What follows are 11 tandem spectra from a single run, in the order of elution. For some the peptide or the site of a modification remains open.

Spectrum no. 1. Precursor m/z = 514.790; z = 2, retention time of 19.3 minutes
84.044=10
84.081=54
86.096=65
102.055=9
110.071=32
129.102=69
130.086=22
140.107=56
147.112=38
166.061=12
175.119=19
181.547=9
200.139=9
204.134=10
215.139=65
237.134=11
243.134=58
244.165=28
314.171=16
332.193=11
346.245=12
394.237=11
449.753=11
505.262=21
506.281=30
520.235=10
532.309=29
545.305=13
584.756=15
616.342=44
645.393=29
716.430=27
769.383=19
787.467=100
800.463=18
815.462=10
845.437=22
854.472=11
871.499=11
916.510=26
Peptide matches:
1. KAASGEGK[+56.0262]PK (unlikely, 35%)
2. TPQGLSNLAK (unlikely, 10%)
The fragments do not clearly separate these candidates.
Explained peaks, assuming the first: y1-H2O (129.102); immonium K-NH3 (84.081); y1 (147.112); p-NH3^2+ (506.281); y2 (244.165); y1-NH3 (130.086); immonium E-H2O (84.044); b2 (200.139); immonium E (102.055)

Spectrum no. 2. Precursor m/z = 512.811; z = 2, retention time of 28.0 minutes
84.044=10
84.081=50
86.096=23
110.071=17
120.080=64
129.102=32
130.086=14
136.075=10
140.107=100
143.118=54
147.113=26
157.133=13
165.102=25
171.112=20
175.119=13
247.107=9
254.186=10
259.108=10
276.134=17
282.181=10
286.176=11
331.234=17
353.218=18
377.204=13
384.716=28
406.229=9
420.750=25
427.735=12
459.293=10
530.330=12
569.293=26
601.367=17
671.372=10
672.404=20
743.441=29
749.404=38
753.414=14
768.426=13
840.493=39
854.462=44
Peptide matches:
1. K[+56.0262]PAAAAGAK[+56.0262]K (probable, 85%)
Intensity explained: 37%; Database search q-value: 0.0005; Organism: Homo sapiens; Order taken from the database: G7-A8
Explained peaks: immonium K-NH3 (84.081); y9 (840.493); y1-H2O (129.102); y8 (743.441); y1 (147.113); y9^2+ (420.750); y7 (672.404); b3 (353.218); y6 (601.367); y2 (331.234); y1-NH3 (130.086); a1 (157.133); y5 (530.330); a2 (254.186); b2 (282.181); y4 (459.293)

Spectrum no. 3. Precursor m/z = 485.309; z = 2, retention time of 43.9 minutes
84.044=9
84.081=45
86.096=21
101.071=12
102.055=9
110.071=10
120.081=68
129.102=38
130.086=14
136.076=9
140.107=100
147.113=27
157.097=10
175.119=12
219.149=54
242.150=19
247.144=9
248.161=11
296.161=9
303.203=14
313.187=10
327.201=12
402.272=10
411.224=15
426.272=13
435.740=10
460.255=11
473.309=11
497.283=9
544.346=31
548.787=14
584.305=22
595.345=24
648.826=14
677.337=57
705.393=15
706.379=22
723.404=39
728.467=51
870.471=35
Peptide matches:
1. GK[+56.0262]K[+56.0262]AAVGVK (probable, 90%)
Intensity explained: 31%; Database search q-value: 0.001; Organism: Homo sapiens; Order taken from the database: G1-K2, G7-V8
Explained peaks: y7 (728.467); immonium K-NH3 (84.081); y1-H2O (129.102); y6 (544.346); y1 (147.113); b2 (242.150); y3 (303.203); y1-NH3 (130.086); b3 (426.272); internal K[+56.0262]AA (327.201); y5 (473.309); y4 (402.272)

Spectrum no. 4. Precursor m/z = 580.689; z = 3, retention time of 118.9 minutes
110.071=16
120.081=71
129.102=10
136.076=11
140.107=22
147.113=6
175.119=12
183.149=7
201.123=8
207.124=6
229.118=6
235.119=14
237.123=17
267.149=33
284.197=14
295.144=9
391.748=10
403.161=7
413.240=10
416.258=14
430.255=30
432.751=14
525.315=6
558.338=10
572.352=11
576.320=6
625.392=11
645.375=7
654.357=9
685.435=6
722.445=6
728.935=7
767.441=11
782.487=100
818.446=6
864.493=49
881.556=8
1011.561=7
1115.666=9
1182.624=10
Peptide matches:
1. VK[+56.0262]EVLPHVPLGVIQR (likely, 75%)
Explained peaks: y7 (782.487); b7^2+ (430.255); immonium H (110.071); internal PH (235.119); b2 (284.197); y3 (416.258); y1 (175.119); b5 (625.392); y5 (572.352); y10^2+ (558.338); y7^2+ (391.748); b3 (413.240); y10 (1115.666); y8 (881.556); internal EV-CO (201.123); y13^2+ (728.935); b6 (722.445); b3^2+ (207.124); y6 (685.435); internal EV (229.118)

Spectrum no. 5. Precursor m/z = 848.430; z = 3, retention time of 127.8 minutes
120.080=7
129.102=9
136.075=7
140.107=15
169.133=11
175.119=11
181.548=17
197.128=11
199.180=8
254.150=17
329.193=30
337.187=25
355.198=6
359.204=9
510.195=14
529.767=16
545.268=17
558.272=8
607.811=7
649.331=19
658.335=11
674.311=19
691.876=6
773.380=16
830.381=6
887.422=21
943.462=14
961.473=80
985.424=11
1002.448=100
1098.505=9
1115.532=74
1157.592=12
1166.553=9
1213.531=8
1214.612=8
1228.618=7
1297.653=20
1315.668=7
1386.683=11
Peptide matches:
1. EGDAHPLGALPVGTLIN[+0.9840]NVESEPGR (probable, 95%)
Intensity explained: 83%; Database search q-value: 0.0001; Organism: Homo sapiens; Order taken from the database: E1-H5, P6-L10, S21-E22, P23-G24
Explained peaks: y9 (1002.448); b10 (961.473); y10 (1115.532); y3 (329.193); y8 (887.422); b14-H2O (1297.653); b14-H2O^2+ (649.331); y6 (674.311); internal PVG (254.150); y5 (545.268); b11^2+ (529.767); y7 (773.380); b10-H2O (943.462); b5 (510.195); b12 (1157.592); y1 (175.119); y9-NH3 (985.424); internal PV-CO (169.133); y13 (1386.683); internal PV (197.128); b14^2+ (658.335); y10-NH3 (1098.505); b13 (1214.612); y10^2+ (558.272); b14 (1315.668); y11 (1228.618); b13^2+ (607.811); b9-H2O (830.381); internal PVGT (355.198)

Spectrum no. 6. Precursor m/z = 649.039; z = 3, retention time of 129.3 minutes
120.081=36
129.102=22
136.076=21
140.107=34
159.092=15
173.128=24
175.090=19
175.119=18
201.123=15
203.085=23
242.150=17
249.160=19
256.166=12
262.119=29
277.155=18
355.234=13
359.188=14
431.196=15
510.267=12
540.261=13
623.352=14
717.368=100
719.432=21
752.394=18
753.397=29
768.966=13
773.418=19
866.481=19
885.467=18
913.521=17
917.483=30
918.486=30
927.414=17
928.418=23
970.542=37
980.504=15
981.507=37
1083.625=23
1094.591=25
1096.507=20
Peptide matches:
1. FNFVGK[+56.0262]ILGPQGNTIKR (unlikely, 35%)
Explained peaks: y9 (970.542); immonium F (120.081); b2 (262.119); y10 (1083.625); y13^2+ (719.432); y1 (175.119); y8 (913.521); internal GK[+56.0262]I (355.234); y14^2+ (768.966)

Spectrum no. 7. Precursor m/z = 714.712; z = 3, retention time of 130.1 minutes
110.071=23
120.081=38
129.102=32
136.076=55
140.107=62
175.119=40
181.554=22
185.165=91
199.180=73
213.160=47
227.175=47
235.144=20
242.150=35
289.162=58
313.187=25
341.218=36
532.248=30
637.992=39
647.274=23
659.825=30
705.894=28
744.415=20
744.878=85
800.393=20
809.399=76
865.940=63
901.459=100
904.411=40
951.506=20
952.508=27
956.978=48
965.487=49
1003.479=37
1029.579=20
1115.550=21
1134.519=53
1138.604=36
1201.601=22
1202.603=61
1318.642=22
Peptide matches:
1. VLQALEGLK[+56.0262]MVEKDQDGGR (probable, 90%)
Intensity explained: 60%; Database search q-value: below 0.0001; Organism: Homo sapiens; Order taken from the database: V1-L2, G7-L8, E12-K13, Q15-D16
Explained peaks: y16^2+ (901.459); a2 (185.165); y13^2+ (744.878); y14^2+ (809.399); y15^2+ (865.940); y3 (289.162); y10 (1134.519); y17^2+ (965.487); y17-NH3^2+ (956.978); b2 (213.160); y8 (904.411); y1 (175.119); y9 (1003.479); b3 (341.218); internal LQ (242.150); y5 (532.248); y11^2+ (659.825); internal LQA (313.187); y6 (647.274); y11 (1318.642); y14-H2O^2+ (800.393)

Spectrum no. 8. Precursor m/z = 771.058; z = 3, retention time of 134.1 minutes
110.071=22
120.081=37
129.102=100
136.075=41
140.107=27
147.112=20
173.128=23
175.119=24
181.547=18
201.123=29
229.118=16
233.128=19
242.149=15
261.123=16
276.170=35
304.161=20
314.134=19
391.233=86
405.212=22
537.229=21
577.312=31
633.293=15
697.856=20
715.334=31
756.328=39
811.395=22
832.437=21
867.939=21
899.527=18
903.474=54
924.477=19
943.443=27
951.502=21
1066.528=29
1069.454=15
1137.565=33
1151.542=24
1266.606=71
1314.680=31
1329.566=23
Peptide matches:
1. QGN[+0.9840]GPVLVC[+57.0215]APSNIAVDQLTEK (possible, 60%)
Explained peaks: y1-H2O (129.102); y8 (903.474); y12 (1314.680); b6-NH3 (537.229); y7 (832.437); y1 (147.112)

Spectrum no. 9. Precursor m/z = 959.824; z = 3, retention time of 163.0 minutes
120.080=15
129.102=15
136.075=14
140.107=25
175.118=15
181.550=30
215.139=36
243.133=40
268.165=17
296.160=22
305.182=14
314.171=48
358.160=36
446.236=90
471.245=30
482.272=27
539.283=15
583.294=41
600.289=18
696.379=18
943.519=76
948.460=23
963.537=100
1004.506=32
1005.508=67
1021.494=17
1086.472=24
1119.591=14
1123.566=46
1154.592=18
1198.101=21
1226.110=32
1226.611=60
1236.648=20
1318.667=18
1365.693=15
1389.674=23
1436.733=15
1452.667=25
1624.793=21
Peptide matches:
1. ELALGSNK[+56.0262]LGDVGMAELC[+57.0215]PGLLHPSSR (likely, 70%)
Explained peaks: y9 (963.537); y4 (446.236); y23^2+ M+1 (1226.611); b3 (314.171); y10 (1123.566); y5 (583.294); b2 (243.133); a2 (215.139); y23^2+ (1226.110); y9^2+ (482.272); y18^2+ (948.460); b3-H2O (296.160); y15 (1624.793); y11 (1236.648); y6 (696.379); internal PGL (268.165); y1 (175.118); y12 (1365.693); y13 (1436.733)

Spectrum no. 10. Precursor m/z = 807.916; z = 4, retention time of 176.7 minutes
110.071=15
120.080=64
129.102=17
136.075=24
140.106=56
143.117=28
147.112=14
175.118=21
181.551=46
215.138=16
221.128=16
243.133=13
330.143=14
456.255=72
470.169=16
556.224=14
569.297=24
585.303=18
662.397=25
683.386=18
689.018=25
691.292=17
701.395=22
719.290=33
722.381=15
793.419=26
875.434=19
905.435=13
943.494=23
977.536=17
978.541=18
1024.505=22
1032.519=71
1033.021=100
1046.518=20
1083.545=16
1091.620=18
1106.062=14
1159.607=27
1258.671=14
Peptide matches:
1. QAFAK[+56.0262]VFNTTPDDLDLHVIYDVSHNIAK via the M+1 peak (possible, 40%)
Explained peaks: y18^2+ M+1 (1033.021); y18^2+ (1032.519); immonium F (120.080); y10 (1159.607); immonium Y (136.075); b6 (701.395); y9 (1046.518); b5-NH3 (585.303); b6-H2O (683.386); y1-H2O (129.102); immonium H (110.071); b3-NH3 (330.143); internal PDDLD (556.224); y11 (1258.671); y1 (147.112)

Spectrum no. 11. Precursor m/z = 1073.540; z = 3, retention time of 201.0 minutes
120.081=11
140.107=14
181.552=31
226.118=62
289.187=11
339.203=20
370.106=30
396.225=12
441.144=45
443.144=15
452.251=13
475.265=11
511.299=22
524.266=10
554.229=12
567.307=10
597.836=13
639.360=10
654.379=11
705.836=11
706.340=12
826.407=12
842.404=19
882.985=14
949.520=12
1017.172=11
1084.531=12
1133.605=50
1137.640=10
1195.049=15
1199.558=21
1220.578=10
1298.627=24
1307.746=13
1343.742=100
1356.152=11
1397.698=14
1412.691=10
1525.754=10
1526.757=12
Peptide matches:
1. GLPQLGTLGAGN[+0.9840]HYAEIQVVDEIFNEYAAK (likely, 75%)
2. GLPQLGTLGAGNHYAEIQVVDEIFNEYAAK via the M+1 peak (unlikely, 5%)
Organism: Homo sapiens
Explained peaks, assuming the first: y11 (1298.627); y10 (1199.558); y7 (842.404); y12 (1397.698); y4 (452.251); b4 (396.225); y13 M+1 (1526.757); y9 (1084.531); immonium F (120.081); y3 (289.187); y13 (1525.754)

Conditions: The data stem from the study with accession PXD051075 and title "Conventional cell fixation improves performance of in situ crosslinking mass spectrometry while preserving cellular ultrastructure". The study covers Escherichia coli and Homo sapiens. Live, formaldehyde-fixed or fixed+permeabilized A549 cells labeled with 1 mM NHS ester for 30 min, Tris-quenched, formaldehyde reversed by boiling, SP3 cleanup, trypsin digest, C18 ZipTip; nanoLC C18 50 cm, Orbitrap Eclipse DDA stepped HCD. Recorded for this sample: strain: A549; material: cells; treatment: 4% formaldehyde fixation; dose: 1 mM labeling reagent; time: 30 min labeling; medium: Ham's F-12K with 10% FBS. Digestion enzyme: trypsin. Instrument: Orbitrap Eclipse; fragmentation: HCD.